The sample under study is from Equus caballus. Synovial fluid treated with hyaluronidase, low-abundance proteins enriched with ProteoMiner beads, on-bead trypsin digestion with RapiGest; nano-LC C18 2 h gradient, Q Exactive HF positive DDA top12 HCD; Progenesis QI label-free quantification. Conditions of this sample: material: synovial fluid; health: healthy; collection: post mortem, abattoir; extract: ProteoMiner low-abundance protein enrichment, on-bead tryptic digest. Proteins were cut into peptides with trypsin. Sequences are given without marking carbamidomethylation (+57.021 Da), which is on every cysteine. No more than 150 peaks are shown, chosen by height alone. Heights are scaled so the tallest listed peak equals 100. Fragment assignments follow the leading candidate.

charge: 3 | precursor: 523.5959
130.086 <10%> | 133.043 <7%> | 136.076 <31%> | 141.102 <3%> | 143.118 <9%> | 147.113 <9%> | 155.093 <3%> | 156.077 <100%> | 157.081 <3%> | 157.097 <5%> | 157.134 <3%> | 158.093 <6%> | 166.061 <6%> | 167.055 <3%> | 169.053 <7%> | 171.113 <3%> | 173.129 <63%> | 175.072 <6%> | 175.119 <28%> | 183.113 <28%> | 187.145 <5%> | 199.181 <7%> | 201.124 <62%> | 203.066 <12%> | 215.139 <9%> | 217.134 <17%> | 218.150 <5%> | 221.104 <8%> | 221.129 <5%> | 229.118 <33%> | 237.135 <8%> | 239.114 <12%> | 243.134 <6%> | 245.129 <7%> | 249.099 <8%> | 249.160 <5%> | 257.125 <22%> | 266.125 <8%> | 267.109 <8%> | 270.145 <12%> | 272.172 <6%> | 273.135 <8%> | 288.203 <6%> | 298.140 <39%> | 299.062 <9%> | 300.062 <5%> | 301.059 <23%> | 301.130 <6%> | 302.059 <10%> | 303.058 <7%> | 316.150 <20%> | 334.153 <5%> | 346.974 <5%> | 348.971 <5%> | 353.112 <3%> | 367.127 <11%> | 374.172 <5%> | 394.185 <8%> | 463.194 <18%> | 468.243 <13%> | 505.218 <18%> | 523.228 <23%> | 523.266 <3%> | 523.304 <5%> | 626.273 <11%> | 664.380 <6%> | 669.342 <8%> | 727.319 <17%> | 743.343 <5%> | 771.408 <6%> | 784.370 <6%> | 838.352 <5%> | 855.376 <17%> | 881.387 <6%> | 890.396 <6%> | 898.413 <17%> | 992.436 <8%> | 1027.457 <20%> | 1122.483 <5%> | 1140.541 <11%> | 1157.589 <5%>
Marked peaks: y1 = 156.077; a2 = 201.124; b3-H2O = 298.140; b2 = 229.118; y2 = 257.125; y8 = 1027.457; b3 = 316.150; y7 = 898.413; y2-H2O = 239.114; y9 = 1140.541; y5 = 669.342; y7-NH3 = 881.387; y6 = 784.370; y1 13C = 157.081
Plausible peptides:
#1 IDSLLENDRQQTH - 0.99
Modifications: none
Error: +4.3 ppm
Protein match: Clusterin (CLU, Q29482)
Residues: 158-170
Neutral mass: 1567.766 Da
Termini: one end was not made by the enzyme
Residues whose order the peaks leave open: I1-D2, R9-Q11